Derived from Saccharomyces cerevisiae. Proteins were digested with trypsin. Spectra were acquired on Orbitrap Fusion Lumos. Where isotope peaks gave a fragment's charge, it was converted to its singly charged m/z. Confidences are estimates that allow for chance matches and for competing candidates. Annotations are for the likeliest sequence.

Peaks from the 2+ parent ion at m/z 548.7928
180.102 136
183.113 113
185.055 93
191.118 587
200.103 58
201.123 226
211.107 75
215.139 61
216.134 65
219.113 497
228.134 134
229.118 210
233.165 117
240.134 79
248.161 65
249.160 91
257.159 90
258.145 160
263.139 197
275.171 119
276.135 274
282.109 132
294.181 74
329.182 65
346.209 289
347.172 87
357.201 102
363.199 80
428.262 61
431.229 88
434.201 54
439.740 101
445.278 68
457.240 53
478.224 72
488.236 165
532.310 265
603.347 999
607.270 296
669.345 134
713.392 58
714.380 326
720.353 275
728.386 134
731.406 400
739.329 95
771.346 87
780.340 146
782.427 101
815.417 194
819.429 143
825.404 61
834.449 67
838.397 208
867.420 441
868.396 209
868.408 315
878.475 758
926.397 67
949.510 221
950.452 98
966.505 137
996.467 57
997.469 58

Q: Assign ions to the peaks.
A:
- y2, 275.171
- y3, 346.209
- y4, 445.278
- y5, 532.310
- y6, 603.347
- y7, 731.406
- y8, 878.475
- y8++, 439.740
- y9, 949.510
- b2, 219.113
- y2-H2O, 257.159
- y2-NH3, 258.145
- y3-NH3, 329.182
- y7-H2O, 713.392
- y7-NH3, 714.380
- y7-H2O++, 357.201
- y8-NH3++, 431.229
- a2, 191.118
- int(QA), 200.103
- int(FQ), 276.135
- int(AFQ), 347.172
- int(FQAS), 434.201

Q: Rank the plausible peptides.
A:
1. FAFQASVAQK - 99%